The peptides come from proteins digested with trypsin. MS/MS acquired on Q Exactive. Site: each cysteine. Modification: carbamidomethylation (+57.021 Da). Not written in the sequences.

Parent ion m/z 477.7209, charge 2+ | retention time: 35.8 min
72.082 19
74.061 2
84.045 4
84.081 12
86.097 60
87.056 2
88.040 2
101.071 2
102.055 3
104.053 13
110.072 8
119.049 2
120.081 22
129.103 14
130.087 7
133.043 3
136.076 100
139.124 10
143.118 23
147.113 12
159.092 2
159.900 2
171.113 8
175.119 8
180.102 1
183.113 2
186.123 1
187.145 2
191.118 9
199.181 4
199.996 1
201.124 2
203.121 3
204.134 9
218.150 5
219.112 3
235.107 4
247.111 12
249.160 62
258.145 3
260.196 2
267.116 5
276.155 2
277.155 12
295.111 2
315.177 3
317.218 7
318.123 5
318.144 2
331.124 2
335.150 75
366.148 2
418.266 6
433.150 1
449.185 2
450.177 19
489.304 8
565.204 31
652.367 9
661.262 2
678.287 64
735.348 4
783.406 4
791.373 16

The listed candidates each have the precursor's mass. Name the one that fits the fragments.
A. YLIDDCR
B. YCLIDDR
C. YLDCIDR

Pick A, YLIDDCR. Matches among the b and y ions: 7 for A, 2 for B and 4 for C.

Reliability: 99%
Marked peaks:
- 175.119: y1 +R
- 335.150: y2 +C
- 450.177: y3 +D
- 565.204: y4 +D
- 678.287: y5 +I
- 791.373: y6 +L
- 277.155: b2 +YL
- 318.123: y2-NH3
- 433.150: y3-NH3
- 661.262: y5-NH3
- 249.160: a2
- 86.097: L/I immonium
- 88.040: D immonium
- 133.043: C(cam) immonium
- 136.076: Y immonium